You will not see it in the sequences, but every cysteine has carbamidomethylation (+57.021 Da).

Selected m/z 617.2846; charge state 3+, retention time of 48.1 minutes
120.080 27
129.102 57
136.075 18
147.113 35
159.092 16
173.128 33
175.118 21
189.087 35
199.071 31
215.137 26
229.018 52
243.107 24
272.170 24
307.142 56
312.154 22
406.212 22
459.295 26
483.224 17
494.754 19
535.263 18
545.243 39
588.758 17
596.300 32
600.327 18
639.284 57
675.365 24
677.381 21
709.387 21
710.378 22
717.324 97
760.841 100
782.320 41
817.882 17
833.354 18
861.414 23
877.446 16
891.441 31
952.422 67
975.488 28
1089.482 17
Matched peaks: {"760.841": "y14^2", "717.324": "y13^2", "952.422": "y8", "639.284": "y11^2", "129.102": "y1-H2O", "307.142": "y2", "782.320": "y6", "545.243": "y9^2", "189.087": "a2", "147.113": "y1", "199.071": "b2-H2O", "406.212": "y3", "312.154": "b3-H2O", "535.263": "y4", "588.758": "y10^2", "1089.482": "y9"}
Possible sequences: {"ESLSGVTSHGLSCEVCK": 0.99}
Elemental formula: C74H124N22O29S2
Error: -1.4 ppm
Intensity explained: 55%
Species: Homo sapiens
Order not shown by the fragments: E1-L3, G5-V6, G10-L11, S12-C13

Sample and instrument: Species: Homo sapiens. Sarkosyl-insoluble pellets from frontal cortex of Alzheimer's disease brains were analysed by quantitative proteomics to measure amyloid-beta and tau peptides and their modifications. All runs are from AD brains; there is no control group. Sample details: material: frontal cortex; clinical group: Alzheimer's disease. Protease for the digest: trypsin. Tandem mass spectra were obtained on Orbitrap Eclipse by means of HCD fragmentation.